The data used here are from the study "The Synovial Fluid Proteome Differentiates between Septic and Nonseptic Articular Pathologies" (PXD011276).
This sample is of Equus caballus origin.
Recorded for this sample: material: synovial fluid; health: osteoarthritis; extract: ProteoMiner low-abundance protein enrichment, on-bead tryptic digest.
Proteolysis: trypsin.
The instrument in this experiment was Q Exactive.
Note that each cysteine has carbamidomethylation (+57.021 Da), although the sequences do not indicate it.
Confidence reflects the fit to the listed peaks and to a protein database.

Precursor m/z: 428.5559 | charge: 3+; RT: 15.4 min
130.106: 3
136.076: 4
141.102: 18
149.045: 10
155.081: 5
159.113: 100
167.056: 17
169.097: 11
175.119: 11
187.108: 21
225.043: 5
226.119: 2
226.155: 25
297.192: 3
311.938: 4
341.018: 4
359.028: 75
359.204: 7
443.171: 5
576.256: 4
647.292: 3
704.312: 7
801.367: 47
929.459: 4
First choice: SVAPKPGAGCPSR (0.99)
Modified residues: only the fixed ones; Chemical formula: C53H90N18O17S; Error: +0.5 ppm; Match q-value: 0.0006; Protein match: Lactoperoxidase (PXDN, A0A9L0TF86); Precursor neutral mass: 1282.646 Da; Specificity: one end was not made by the enzyme; Order not shown by the fragments: S1-V2, A3-P4, G9-C10, P11-S12
Fragment annotation: y1 175.12; y3 359.20; y5 576.26; y6 647.29; y7 704.31; y8 801.37; y9 929.46; b2 187.11; b2-H2O 169.10; a2 159.11; int(PG) 155.08; int(PGA) 226.12; int(PK) 226.16; int(APK) 297.19; int(PGAGC) 443.17